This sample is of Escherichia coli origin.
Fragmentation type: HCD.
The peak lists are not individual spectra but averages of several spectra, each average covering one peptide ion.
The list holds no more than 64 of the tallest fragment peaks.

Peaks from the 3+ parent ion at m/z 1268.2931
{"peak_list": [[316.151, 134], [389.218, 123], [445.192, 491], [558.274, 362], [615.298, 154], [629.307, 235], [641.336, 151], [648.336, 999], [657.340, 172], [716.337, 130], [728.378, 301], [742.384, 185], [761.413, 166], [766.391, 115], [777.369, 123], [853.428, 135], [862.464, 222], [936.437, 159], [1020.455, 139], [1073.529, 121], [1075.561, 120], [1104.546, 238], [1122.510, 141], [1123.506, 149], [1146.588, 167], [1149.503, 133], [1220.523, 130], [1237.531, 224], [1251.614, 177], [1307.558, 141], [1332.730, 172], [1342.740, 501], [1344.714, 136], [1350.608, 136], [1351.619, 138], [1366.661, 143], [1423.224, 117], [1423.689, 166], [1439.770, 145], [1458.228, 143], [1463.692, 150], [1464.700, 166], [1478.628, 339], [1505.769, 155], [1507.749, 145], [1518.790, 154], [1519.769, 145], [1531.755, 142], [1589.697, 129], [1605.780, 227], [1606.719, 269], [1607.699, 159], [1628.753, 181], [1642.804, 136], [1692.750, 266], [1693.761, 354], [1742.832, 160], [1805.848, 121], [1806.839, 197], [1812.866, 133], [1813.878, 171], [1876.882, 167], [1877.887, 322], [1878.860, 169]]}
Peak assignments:
648.336,y6+
761.413,y7+ +L
862.464,y8+ +T
1075.561,y10+ +NV
1146.588,y11+ +A
1342.740,y13+ +PV
1505.769,y14+ +Y
1104.546,y20++
389.218,b3+ +FLQ
766.391,b6+ +FMV
853.428,b7+ +S
316.151,y6-NH3++
1464.700,b13-H2O+
Top candidate: FLQFMVSPAFQN(deam)AIPTGNWM(ox)YPVANVTLPAGFEK
Confidence in the match: 75%
Competing matches: FLQFMVSPAFQNAIPTGN(deam)WM(ox)YPVANVTLPAGFEK (10%)